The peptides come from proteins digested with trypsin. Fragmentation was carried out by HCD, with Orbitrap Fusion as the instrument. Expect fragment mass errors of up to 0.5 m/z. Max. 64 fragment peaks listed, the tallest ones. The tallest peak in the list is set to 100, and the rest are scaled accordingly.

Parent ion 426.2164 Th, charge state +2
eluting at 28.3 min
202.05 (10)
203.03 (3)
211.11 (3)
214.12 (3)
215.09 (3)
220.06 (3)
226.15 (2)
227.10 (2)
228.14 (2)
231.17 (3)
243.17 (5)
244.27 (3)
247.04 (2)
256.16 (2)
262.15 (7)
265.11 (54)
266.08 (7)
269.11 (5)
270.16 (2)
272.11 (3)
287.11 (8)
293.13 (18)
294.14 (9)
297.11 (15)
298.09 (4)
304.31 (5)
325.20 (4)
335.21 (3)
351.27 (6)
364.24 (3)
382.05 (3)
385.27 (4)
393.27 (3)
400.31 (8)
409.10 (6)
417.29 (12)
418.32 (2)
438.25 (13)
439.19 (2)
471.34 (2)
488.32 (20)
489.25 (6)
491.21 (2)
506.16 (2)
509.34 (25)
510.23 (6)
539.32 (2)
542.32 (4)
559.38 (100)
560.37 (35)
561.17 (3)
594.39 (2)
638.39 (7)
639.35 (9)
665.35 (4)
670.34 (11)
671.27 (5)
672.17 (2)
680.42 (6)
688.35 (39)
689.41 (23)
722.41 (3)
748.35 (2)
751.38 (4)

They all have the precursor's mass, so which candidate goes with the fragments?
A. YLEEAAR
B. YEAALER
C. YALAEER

Option B: YEAALER. b and y ions matched in the spectrum: 1 for A, 8 for B and 2 for C.

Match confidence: 99%
Marked peaks: 304.31 -> y2 +ER; 488.32 -> y4 +AL; 559.38 -> y5 +A; 688.35 -> y6 +E; 293.13 -> b2 +YE; 364.24 -> b3 +A; 287.11 -> y2-NH3; 471.34 -> y4-NH3; 542.32 -> y5-NH3; 670.34 -> y6-H2O; 265.11 -> a2; 489.25 -> y4 isotope; 560.37 -> y5 isotope; 671.27 -> y6-H2O isotope; 689.41 -> y6 isotope